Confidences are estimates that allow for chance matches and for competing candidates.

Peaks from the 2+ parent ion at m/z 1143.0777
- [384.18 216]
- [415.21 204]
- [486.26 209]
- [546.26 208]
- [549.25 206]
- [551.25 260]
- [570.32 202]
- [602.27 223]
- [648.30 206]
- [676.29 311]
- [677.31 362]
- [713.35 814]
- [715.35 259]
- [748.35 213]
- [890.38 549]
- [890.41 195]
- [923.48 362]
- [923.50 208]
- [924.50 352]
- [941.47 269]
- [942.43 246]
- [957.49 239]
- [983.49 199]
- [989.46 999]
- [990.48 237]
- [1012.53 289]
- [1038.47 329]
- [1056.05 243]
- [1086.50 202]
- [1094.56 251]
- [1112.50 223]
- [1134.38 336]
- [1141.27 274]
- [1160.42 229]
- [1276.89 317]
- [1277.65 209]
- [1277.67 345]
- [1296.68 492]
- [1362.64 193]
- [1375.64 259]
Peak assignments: {"989.46": "b9", "713.35": "y6", "890.38": "b8", "1296.68": "y11", "676.29": "b6", "923.50": "y8", "648.30": "a6", "1086.50": "b10", "1362.64": "b12"}
Candidate peptides:
1. DDFLGQVDVPLYPLPTENPR	fairly confident, 90%
Modified residues: none; Formula: C104H157N25O33; Precursor error: +1.4 ppm; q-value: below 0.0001; Source protein: E3 ubiquitin-protein ligase NEDD4 (NEDD4, P46934); Order not fixed by the main ion series: D1-Q6, V7-D8, L11-Y12, P13-L14, P15-R20

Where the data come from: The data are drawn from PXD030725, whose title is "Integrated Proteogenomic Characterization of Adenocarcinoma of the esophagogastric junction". This sample is of Homo sapiens origin. Sample details: material: esophagogastric junction tissue. The protein sample was treated with trypsin for digestion. MS/MS acquired on autoflex.